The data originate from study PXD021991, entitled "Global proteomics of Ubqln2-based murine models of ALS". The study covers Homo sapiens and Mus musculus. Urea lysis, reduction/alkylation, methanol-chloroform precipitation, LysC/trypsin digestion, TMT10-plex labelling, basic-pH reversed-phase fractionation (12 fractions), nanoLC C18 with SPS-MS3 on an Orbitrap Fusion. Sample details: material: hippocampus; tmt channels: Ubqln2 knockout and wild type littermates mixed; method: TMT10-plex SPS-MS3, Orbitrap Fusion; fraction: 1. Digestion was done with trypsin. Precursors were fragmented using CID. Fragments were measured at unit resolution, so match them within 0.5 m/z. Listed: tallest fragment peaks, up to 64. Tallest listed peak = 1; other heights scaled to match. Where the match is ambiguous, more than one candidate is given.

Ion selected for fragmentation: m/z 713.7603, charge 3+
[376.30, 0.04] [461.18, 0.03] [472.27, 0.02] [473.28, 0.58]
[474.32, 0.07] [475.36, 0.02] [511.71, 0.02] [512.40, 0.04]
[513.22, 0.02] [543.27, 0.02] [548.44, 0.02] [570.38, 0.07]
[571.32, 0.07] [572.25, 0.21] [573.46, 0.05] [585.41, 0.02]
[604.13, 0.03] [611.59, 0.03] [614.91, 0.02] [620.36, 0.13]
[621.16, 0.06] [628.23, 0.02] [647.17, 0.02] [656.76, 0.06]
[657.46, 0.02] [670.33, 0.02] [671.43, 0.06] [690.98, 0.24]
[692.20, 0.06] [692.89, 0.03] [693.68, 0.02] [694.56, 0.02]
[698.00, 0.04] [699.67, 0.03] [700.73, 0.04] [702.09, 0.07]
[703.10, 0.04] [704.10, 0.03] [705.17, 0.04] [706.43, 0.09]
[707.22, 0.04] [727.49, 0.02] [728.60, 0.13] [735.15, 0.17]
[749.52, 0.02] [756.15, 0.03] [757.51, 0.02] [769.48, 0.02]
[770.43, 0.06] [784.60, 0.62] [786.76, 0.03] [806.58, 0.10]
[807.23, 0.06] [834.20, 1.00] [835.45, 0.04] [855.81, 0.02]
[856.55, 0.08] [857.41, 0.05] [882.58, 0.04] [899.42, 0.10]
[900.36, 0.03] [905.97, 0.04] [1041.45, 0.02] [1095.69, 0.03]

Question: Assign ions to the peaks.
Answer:
376.30: y(1) +K[TMT6plex]
473.28: y(2) +P
728.60: y(5) +GVV
770.43: b(5)
1095.69: b(8) +EPV
706.43: b(11)++ +C[Carbamidomethyl]GV
784.60: b(13)++ +GV
834.20: b(14)++ +V
572.25: y(3) or y(9)++
735.15: y(12)++ or b(12)++
899.42: b(6) or y(15)++
474.32: y(2) isotope

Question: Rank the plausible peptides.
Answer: [TMT6plex]-ITVQVEPVC[Carbamidomethyl]GVGVVPK[TMT6plex]
Confidence: 0.99

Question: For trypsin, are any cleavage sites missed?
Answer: Zero.

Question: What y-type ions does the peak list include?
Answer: y1, y2 and y5.